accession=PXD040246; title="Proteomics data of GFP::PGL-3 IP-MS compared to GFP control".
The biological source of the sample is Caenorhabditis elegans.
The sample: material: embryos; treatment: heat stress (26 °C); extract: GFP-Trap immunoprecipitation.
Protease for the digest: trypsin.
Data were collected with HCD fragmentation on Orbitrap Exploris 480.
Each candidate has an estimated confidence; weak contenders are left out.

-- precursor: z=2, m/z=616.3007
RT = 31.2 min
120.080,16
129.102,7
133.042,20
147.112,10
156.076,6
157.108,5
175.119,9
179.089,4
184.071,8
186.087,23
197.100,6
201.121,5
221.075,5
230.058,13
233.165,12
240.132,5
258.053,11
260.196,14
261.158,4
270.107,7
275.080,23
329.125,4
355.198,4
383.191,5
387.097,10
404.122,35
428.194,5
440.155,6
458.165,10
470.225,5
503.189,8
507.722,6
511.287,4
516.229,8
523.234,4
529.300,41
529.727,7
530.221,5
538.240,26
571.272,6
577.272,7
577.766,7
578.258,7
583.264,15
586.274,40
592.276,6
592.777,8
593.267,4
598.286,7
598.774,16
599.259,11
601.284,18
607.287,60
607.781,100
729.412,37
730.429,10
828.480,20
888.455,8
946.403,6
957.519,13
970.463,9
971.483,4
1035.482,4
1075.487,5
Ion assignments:
147.112  y1
260.196  y2
529.300  y5
729.412  y7
828.480  y8
957.519  y9
275.080  b2
404.122  b3
503.189  b4
129.102  y1-H2O
511.287  y5-H2O
258.053  b2-NH3
387.097  b3-NH3
133.042  a1
201.121  LS internal
270.107  PGD internal
355.198  LSPG internal
383.191  PGDL internal
Proposed peptide: C[Carbamidomethyl]NEVLSPGDLK 99%
Modifications: carbamidomethylation on C1
Elemental formula: C51H86N14O19S
Calculated mass: 1230.5914 Da
Intensity explained: 33%
Cleavages seen: 6 of 10
Measured neutral mass: 1230.587 Da
Residues the ladder does not order: C1-N2, L5-S6, P7-D9